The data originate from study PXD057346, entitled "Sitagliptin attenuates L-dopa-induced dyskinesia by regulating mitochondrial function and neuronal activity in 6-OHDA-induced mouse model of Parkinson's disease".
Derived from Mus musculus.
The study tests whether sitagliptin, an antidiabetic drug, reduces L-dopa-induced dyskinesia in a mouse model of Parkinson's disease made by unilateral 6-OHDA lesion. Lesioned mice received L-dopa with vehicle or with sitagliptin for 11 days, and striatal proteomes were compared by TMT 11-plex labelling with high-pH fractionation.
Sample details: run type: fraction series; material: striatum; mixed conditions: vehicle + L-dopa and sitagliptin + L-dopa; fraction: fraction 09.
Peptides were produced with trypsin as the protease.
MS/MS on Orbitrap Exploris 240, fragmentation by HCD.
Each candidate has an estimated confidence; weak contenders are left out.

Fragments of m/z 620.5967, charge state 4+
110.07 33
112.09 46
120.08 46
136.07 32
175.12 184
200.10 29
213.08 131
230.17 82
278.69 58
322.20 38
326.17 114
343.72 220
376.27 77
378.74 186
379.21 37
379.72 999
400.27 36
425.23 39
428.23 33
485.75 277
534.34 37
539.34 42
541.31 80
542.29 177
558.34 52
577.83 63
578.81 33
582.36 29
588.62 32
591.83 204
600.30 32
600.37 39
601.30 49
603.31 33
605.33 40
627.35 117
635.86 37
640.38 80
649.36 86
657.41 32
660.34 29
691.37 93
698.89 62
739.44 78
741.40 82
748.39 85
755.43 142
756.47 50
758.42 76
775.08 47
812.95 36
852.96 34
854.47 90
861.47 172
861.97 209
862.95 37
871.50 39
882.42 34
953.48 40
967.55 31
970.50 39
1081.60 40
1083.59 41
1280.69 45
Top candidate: (tmt)-GLRSDPDLVAQNIDVVLNRR
Match confidence: 0.99
Alternative assignments: -
Precursor error: -11.8 ppm
Protein: Nuclear RNA export factor 1 (Nxf1, Q99JX7)
Residues: 230-249
Precursor neutral mass: 2478.358 Da
Order taken from the database: G1-L2, L17-R19
Peaks accounted for: 379.72: b5++ | 485.75: b7++ | 861.97: y15++ iso1 | 591.83: b9++ | 378.74: y6++ | 175.12: y1 | 542.29: b8++ | 861.47: y15++ | 755.43: y13++ | 213.08: int(DP) | 627.35: b10++ | 326.17: int(PDL) | 691.37: b11++ | 854.47: y7-NH3 | 649.36: y11++ | 748.39: b12++ | 230.17: intact tag | 741.40: b5-NH3 | 640.38: y5-NH3 | 541.31: y4-NH3 | 739.44: y6-NH3 | 758.42: b5 | 698.89: y12++ | 278.69: b3++ | 558.34: y4 | 756.47: y6 | 112.09: imm(R-NH3) | 1280.69: y11-NH3 | 539.34: b3-NH3 | 1083.59: b8 | 953.48: b7-NH3 | 605.33: y10-NH3++ | 1081.60: y9-NH3 | 871.50: y7 | 970.50: b7 | 425.23: int(PDLV) | 322.20: b4++ | 812.95: y14++ | 400.27: b2 | 852.96: y15-NH3++ | 428.23: y3-NH3 | 657.41: y5 | 967.55: y8-NH3 | 200.10: int(AQ)